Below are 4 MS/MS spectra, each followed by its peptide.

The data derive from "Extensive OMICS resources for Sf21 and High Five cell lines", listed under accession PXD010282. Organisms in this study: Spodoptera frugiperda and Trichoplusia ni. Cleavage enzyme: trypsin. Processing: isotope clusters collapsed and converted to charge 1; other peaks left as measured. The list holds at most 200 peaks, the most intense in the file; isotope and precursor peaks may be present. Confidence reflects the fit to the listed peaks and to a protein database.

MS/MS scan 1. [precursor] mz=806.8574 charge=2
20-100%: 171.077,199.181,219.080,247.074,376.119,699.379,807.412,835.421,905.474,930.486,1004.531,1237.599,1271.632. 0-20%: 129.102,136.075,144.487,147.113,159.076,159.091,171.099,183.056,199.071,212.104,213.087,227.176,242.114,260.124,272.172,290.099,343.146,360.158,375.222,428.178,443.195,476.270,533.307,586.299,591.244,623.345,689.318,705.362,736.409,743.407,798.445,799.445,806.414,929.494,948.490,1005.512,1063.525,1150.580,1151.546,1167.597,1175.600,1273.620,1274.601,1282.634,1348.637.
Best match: DMESSDLPDFTIDK (confidence 0.99)
Peaks accounted for:
129.102 y1-H2O
147.113 y1
219.080 a2
247.074 b2
290.099 SSD internal
360.158 PDF internal
375.222 y3
376.119 b3
476.270 y4
623.345 y5
689.318 PDFTID internal
835.421 y7
930.486 y8-H2O
948.490 y8
1063.525 y9
1150.580 y10
1237.599 y11
1348.637 y12-H2O

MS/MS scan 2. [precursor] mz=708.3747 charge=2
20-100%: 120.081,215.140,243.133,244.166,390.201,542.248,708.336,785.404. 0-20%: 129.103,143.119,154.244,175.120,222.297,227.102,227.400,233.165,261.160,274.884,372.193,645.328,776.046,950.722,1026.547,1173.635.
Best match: ELFLQPEVTDPK (confidence 0.90)
Peaks accounted for:
120.081 immonium F
129.103 y1-H2O
215.140 a2
227.102 PE internal
233.165 LF-CO internal
243.133 b2
244.166 y2
261.160 LF internal
372.193 b3-H2O
390.201 b3
542.248 PEVTD internal
785.404 y7
1026.547 y9

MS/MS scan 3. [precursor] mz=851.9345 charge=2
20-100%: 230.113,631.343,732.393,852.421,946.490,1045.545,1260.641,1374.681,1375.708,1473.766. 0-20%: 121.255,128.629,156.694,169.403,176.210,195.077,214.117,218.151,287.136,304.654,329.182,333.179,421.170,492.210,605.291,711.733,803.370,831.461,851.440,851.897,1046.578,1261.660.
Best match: TQVNSQVDVTGQLDAK (confidence 0.99)
Peaks accounted for:
218.151 y2
230.113 b2
287.136 TGQ internal
329.182 b3
333.179 y3
631.343 y6
732.393 y7
831.461 y8
946.490 y9
1045.545 y10
1260.641 y12
1374.681 y13
1473.766 y14

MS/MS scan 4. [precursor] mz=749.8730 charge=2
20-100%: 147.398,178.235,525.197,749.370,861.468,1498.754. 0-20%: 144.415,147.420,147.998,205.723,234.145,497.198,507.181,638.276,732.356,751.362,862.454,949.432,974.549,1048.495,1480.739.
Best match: EEEHILESVAQSK (confidence 0.90)
Peaks accounted for:
234.145 y2
497.198 a4
507.181 b4-H2O
525.197 b4
638.276 b5
861.468 y8
949.432 b8-H2O
974.549 y9
1048.495 b9-H2O